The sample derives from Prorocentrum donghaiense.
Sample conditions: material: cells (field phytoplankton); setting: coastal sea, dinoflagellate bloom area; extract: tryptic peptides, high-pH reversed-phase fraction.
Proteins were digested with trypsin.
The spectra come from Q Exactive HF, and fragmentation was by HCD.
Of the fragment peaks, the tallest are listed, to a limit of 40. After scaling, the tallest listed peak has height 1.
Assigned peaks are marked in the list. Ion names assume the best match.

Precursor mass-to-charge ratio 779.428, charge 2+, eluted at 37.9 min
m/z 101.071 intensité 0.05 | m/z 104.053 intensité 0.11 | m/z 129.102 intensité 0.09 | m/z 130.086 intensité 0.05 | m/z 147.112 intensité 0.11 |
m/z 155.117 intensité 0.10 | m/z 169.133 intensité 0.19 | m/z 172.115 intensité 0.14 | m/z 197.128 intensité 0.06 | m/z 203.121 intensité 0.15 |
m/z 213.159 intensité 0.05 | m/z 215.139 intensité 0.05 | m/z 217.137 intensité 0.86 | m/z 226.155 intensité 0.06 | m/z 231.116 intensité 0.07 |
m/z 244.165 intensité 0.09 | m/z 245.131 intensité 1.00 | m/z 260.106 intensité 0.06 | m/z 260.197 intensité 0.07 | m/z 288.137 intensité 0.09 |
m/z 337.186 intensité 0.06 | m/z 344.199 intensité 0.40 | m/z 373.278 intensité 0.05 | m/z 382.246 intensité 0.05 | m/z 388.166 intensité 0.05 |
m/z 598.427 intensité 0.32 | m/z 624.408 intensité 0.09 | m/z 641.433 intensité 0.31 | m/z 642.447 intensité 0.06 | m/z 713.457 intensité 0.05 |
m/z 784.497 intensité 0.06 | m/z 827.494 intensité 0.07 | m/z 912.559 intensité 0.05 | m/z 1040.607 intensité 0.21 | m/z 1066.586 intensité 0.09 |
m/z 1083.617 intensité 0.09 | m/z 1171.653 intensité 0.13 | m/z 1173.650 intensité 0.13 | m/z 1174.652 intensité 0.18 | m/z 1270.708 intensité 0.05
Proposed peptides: unassigned
Neutral mass: 1556.841 Da